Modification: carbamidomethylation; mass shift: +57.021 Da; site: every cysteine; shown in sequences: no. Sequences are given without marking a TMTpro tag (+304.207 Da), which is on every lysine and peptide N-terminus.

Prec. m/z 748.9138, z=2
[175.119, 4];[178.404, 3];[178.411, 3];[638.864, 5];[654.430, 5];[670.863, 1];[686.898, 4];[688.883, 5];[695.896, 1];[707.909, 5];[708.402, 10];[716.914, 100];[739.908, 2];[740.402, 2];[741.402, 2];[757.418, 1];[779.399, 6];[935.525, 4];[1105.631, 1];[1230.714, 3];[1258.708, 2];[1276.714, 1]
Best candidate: SLHDAIM(ox)IVR with a sodium ion in place of a proton (+21.982 Da); the site is not settled (prob. 40%)
Observed mass: 1495.813 Da
Annotated peaks: 716.91 precursor-64^2, 779.40 b4, 654.43 y6-64, 175.12 y1, 740.40 precursor-17^2, 739.91 precursor-18^2, 1258.71 b9-64

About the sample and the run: The sample was prepared from Homo sapiens. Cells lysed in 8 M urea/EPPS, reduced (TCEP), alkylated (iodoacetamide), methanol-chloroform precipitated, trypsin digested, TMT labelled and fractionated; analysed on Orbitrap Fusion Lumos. Proteolytic enzyme: trypsin. Tandem mass spectra were obtained on Orbitrap Fusion Lumos by means of HCD fragmentation.